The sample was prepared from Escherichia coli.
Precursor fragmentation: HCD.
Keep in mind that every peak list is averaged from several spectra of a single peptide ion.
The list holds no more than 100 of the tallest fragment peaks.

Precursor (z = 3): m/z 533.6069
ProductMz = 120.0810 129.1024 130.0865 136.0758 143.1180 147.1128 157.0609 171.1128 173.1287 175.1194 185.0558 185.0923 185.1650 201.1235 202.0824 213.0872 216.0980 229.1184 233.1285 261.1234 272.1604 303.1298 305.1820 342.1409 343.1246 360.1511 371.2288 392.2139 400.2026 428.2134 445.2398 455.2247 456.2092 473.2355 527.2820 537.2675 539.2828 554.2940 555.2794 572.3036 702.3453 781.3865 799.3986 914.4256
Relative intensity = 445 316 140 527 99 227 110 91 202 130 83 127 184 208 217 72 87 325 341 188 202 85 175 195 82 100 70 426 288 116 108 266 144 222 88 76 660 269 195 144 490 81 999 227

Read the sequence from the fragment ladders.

The precursor at m/z 533.6069, charge 3+, has a neutral mass of 1597.799 Da.

y series, read from the C-terminus, beginning at water plus a proton (19.018):
y1 147.1128: +128.0950 = K
y3 305.1820: +158.0692 = maybe A + S, or G + T; order not shown
y4 392.2139: +87.0319 = S
y5 539.2828: +147.0689 = F
y6 702.3453: +163.0625 = Y
y7 799.3986: +97.0533 = P
y8 914.4256: +115.0270 = D
What is left from the last y ion to MH+: 684.38 = a gap, not read here

b series from the N-terminal end, starting value H+ (1.007):
b2 202.0824: +201.0751 = maybe N + S; order not shown
b3 303.1298: +101.0474 = T
b4 360.1511: +57.0213 = G
b5 473.2355: +113.0844 = L/I
b6 572.3036: +99.0681 = V

Given the precursor mass, the b ion at 572.3036 and the y ion at 914.4256 break bonds that are 113.08 apart: L/I

Reading, N- to C-terminus: <gap 201.0751>TGLVLDPYFS<gap 158.0692>K (unresolved stretches are given as masses). L is written for L/I.

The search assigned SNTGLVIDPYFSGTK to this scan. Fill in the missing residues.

- SN: calculated 201.075, observed 201.0751
- GT: calculated 158.069, observed 158.0692
The whole peptide comes to 1597.799 Da, against 1597.799 measured.

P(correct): 99%
Ions assigned: 147.1128 (y1), 305.1820 (y3), 392.2139 (y4), 539.2828 (y5), 702.3453 (y6), 799.3986 (y7), 400.2026 (y7^2), 914.4256 (y8), 202.0824 (b2), 303.1298 (b3), 360.1511 (b4), 473.2355 (b5), 572.3036 (b6), 129.1024 (y1-H2O), 130.0865 (y1-NH3), 781.3865 (y7-H2O), 185.0558 (b2-NH3), 342.1409 (b4-H2O), 343.1246 (b4-NH3), 455.2247 (b5-H2O), 456.2092 (b5-NH3), 554.2940 (b6-H2O), 555.2794 (b6-NH3), 445.2398 (a5), 143.1180 (int. GL-CO), 171.1128 (int. GL), 185.0923 (int. DP-CO), 201.1235 (int. ID-CO), 213.0872 (int. DP), 216.0980 (int. NT), 229.1184 (int. ID), 233.1285 (int. PY-CO), 261.1234 (int. PY), 272.1604 (int. TGL), 371.2288 (int. TGLV), 120.0810 (Imm-F), 136.0758 (Imm-Y)